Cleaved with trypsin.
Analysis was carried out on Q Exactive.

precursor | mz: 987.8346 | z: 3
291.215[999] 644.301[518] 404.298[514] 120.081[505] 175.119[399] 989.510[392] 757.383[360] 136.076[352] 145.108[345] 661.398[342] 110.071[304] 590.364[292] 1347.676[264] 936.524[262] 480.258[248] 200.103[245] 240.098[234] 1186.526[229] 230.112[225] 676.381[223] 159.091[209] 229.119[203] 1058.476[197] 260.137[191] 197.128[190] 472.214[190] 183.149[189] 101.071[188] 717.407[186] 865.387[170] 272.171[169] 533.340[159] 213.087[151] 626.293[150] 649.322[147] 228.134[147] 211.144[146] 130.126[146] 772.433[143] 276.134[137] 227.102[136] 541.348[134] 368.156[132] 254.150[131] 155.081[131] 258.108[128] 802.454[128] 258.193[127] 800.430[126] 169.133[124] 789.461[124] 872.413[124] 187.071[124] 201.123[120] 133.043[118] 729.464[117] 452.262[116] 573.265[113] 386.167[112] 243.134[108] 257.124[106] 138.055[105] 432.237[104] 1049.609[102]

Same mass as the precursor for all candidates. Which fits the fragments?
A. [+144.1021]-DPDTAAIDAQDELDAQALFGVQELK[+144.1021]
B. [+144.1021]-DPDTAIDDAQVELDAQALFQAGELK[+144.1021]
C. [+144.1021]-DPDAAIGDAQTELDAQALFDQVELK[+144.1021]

Pick B, [+144.1021]-DPDTAIDDAQVELDAQALFQAGELK[+144.1021]. b and y ion matches: 8 for A, 16 for B and 5 for C.

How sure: high, 99%
Matched peaks: 291.215 y1; 404.298 y2; 533.340 y3; 590.364 y4; 661.398 y5; 789.461 y6; 936.524 y7; 1049.609 y8; 260.137 b1; 472.214 b3; 573.265 b4; 644.301 b5; 757.383 b6; 872.413 b7; 1058.476 b9; 1186.526 b10; 772.433 y6-NH3; 626.293 b5-H2O; 187.071 int DA; 200.103 int AQ; 201.123 int ID-CO; 213.087 int PD; 228.134 int QV; 229.119 int ID; 240.098 int AGE-H2O; 243.134 int EL; 257.124 int QAG; 258.108 int AGE; 276.134 int FQ; 386.167 int DAQA; 101.071 imm Q; 120.081 imm F; 145.108 intact tag